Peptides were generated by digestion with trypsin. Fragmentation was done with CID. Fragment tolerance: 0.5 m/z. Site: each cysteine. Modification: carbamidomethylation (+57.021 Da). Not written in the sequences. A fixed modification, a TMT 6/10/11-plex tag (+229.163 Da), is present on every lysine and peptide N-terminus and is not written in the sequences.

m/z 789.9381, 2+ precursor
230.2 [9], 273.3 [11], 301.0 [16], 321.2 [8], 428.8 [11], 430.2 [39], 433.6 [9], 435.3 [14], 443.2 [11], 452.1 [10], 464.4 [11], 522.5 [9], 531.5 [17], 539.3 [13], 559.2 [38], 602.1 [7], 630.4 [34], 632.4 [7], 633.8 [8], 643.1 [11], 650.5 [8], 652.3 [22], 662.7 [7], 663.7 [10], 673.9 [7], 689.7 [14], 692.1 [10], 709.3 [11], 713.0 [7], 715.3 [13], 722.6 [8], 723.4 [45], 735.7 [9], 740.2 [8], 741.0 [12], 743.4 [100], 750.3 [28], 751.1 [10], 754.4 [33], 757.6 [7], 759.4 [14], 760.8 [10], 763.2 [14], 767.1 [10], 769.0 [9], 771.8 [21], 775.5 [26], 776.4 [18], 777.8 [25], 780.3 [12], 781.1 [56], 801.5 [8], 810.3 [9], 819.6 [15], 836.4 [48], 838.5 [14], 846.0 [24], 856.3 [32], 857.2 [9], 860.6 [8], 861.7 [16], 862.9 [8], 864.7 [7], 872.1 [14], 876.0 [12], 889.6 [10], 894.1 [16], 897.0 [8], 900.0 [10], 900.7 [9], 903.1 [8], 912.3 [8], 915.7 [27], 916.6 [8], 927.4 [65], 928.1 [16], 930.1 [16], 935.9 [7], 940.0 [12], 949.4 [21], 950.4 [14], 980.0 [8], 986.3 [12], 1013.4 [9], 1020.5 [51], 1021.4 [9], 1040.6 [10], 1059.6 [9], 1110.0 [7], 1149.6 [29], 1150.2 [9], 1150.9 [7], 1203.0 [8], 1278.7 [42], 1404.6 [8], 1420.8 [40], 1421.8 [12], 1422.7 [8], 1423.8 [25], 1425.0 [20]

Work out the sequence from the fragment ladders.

With a charge of 2+, the precursor at m/z 789.9381 amounts to 1577.862 Da as a neutral molecule.

Take water plus a proton (19.018) as the start and read the y series from the C-terminus:
y? 452.1: +433.1 = a gap that this step does not resolve
y? 539.3: +87.2 = S
y? 652.3: +113.0 = L/I
y? 723.4: +71.1 = A
y? 836.4: +113.0 = L/I
y? 949.4: +113.0 = L/I
y? 1020.5: +71.1 = A
y? 1149.6: +129.1 = E
y? 1278.7: +129.1 = E
Difference between MH+ and the last y ion: 300.2 = A with the terminal +229.16

The b ladder begins at 1.007 (a proton) and is read from the N-terminus:
b2 430.2: +429.2 = a gap that could be A + E, or L/I + S, or T + V, after taking off the terminal +229.16
b3 559.2: +129.0 = E
b4 630.4: +71.2 = A
b5 743.4: +113.0 = L/I
b6 856.3: +112.9 = L/I
b7 927.4: +71.1 = A
b8 1040.6: +113.2 = L/I
b? 1404.6: +364.0 = a gap that this step does not resolve
Whole peptide (MH+, less water) minus the last b ion: 156.3 = R

Across the two ladders, b 1404.6 to the complement of y 452.1: 276.8 = a gap that could be N + Y

These singly charged ions give only part of the sequence: AEEALLALS[gap 276.8]R. I and L are not distinguished.

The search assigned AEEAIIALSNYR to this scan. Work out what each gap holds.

276.8 = NY (calculated 277.106)
Total: 1577.862 Da calculated, 1577.862 Da from the precursor.

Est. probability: 0.99
Ion assignments: 430.2 [b(2)], 452.1 [y(3)], 539.3 [y(4)], 559.2 [b(3)], 630.4 [b(4)], 652.3 [y(5)], 723.4 [y(6)], 743.4 [b(5)], 781.1 [precursor-H2O^2], 836.4 [y(7)], 838.5 [b(6)-H2O], 856.3 [b(6)], 857.2 [b(6) M+1], 927.4 [b(7)], 949.4 [y(8)], 950.4 [y(8) M+1], 1020.5 [y(9)], 1021.4 [y(9) M+1], 1040.6 [b(8)], 1149.6 [y(10)], 1278.7 [y(11)], 1404.6 [b(11)]